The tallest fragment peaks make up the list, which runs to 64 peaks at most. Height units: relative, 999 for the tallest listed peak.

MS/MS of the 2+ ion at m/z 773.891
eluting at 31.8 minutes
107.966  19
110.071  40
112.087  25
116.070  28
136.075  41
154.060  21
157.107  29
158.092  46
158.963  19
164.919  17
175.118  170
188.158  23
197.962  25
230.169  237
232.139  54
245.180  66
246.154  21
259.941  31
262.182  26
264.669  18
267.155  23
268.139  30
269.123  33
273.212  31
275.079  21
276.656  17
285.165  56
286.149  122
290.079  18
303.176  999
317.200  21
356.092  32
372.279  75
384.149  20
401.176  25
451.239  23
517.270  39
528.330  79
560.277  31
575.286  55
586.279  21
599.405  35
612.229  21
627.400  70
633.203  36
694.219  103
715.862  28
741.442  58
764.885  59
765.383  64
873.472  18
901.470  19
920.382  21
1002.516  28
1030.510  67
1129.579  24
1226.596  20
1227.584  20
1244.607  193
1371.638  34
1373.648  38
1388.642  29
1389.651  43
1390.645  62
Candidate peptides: {"[+229.1629]-K[+42.0106]QVNC[+57.0215]EVDQR": "90%"}
Modified residues: a TMT 6/10/11-plex tag on the N-terminus, acetylation on K1 and carbamidomethylation on C5
Elemental formula: C60[13C]4H108N19[15N]O22S
Calculated mass: 1545.7772 Da
Intensity explained: 70%
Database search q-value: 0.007
Source protein: Acetyl-CoA carboxylase 1 (Acaca, Q5SWU9)
Protein positions: 1337-1346
Species: Mus musculus
Measured neutral mass: 1545.767 Da
Stretches of unproven order: K1-Q2
Assignments:
| m/z | ion |
|---|---|
| 112.087 | imm(R-NH3) |
| 157.107 | y1-H2O |
| 158.092 | y1-NH3 |
| 175.118 | y1 |
| 230.169 | intact tag |
| 275.079 | internal NC[+57.0215] |
| 285.165 | y2-H2O |
| 286.149 | y2-NH3 |
| 290.079 | internal C[+57.0215]E |
| 303.176 | y2 |
| 372.279 | a1 |
| 401.176 | y3-NH3 |
| 451.239 | b5++ |
| 517.270 | y4 |
| 528.330 | b2 |
| 599.405 | a3 |
| 627.400 | b3 |
| 741.442 | b4 |
| 764.885 | prec-H2O++ |
| 765.383 | prec-NH3++ |
| 873.472 | a5 |
| 901.470 | b5 |
| 920.382 | y7 |
| 1002.516 | a6 |
| 1030.510 | b6 |
| 1129.579 | b7 |
| 1226.596 | b8-H2O |
| 1227.584 | b8-NH3 |
| 1244.607 | b8 |

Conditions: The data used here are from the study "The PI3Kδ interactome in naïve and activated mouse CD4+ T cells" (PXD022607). The sample was obtained from Mus musculus. The sample: material: CD4+ T cell blasts; extract: streptavidin affinity purification; mixed: p110δ-AviTag vs control pull-down, unstimulated vs TCR-stimulated. The protease used was trypsin. Tandem mass spectra were obtained on Q Exactive Plus by means of HCD fragmentation.